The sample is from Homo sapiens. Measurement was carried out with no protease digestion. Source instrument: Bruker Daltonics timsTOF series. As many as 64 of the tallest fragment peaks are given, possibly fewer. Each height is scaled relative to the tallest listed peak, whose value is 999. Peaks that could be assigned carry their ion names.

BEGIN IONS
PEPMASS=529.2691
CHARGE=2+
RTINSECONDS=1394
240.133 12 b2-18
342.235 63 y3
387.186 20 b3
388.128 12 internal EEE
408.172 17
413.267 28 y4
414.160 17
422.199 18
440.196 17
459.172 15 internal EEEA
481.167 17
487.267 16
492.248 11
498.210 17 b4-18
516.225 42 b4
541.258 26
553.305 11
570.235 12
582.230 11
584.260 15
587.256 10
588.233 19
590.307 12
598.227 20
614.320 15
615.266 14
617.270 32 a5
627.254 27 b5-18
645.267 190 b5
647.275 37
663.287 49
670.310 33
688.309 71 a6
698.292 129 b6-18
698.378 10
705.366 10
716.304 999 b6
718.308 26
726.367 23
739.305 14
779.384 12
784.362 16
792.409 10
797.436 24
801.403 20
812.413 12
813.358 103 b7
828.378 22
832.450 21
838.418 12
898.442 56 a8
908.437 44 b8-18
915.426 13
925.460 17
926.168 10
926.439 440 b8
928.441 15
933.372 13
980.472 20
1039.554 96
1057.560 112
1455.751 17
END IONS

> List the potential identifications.
1. KEEEEAPLL: 0.99

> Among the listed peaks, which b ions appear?
b3, b4, b5, b6, b7 and b8.

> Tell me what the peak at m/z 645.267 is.
The peak at m/z 645.267 is b5: the first 5 residues (KEEEE), charge 1+.